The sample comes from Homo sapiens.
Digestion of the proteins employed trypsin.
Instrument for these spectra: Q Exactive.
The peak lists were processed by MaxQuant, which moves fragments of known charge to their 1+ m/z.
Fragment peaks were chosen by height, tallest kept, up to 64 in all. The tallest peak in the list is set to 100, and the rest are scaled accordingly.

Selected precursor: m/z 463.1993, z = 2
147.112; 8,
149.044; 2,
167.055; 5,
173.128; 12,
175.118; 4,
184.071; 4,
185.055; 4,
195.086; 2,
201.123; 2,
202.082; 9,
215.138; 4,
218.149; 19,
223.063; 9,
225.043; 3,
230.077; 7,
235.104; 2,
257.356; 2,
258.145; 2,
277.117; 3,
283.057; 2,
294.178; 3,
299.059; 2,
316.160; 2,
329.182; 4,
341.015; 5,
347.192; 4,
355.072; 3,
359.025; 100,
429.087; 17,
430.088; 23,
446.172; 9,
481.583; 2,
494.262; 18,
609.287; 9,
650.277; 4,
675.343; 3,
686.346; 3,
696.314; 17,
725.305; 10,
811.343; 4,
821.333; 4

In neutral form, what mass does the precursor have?
Subtract 1.00728 from the m/z and multiply the result by 2: 924.384 Da.

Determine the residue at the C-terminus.
Lysine (K).

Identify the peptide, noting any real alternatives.
* NDSDFEAK: 0.99

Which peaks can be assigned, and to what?
y1: 147.11
y2-NH3: 201.12
a2: 202.08
y2: 218.15
b2: 230.08
y3-H2O: 329.18
y3: 347.19
y4: 494.26
y5: 609.29
y6: 696.31
y7: 811.34

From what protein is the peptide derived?
Ubiquitin-associated protein 2 (UBAP2, Q5T6F2), residues 49 to 56.